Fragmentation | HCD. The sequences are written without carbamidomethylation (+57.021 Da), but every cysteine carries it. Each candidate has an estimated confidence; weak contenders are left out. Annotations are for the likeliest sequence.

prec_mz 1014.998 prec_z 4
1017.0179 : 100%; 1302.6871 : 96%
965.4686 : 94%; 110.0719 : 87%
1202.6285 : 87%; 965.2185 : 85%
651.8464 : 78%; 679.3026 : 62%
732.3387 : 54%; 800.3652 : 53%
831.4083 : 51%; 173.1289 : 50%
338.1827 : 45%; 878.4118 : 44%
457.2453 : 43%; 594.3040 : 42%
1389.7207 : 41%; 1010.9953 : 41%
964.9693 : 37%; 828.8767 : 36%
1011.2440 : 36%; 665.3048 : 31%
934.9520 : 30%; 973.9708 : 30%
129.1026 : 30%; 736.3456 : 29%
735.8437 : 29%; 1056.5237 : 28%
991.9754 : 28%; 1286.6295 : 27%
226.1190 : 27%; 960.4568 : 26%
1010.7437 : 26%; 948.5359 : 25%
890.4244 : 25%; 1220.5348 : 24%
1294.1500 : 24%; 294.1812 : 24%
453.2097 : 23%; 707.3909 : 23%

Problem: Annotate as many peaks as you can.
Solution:
mz,ion
294.1812,y2
457.2453,y3
594.3040,y4
707.3909,y5
948.5359,y7
1302.6871,y10
651.8464,y10^2
1389.7207,y11
973.9708,y16^2
1294.1500,y22^2
338.1827,b3
453.2097,b4
960.4568,b8
1220.5348,b10
679.3026,b11^2
735.8437,b12^2
800.3652,b13^2
828.8767,b14^2
878.4118,b15^2
934.9520,b16^2
991.9754,b17^2
129.1026,y1-H2O
964.9693,y16-H2O^2
173.1289,a2
1010.7437,p-NH3^4
226.1190,int. PQ
110.0719,imm H
736.3456,b12^2 13C
1010.9953,p-NH3^4 13C
1011.2440,p-NH3^4 13C2

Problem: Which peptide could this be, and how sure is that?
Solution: TVHDQEHIMEHLEGVINKPEAEMSPQELQLHYFK [99%]

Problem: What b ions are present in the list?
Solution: b3, b4, b8, b10, b11, b12, b13, b14, b15, b16 and b17.

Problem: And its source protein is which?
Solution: Multiple coagulation factor deficiency protein 2 (MCFD2, Q8NI22), residues 45 to 78.

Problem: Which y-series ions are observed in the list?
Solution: y2, y3, y4, y5, y7, y10, y11, y16 and y22.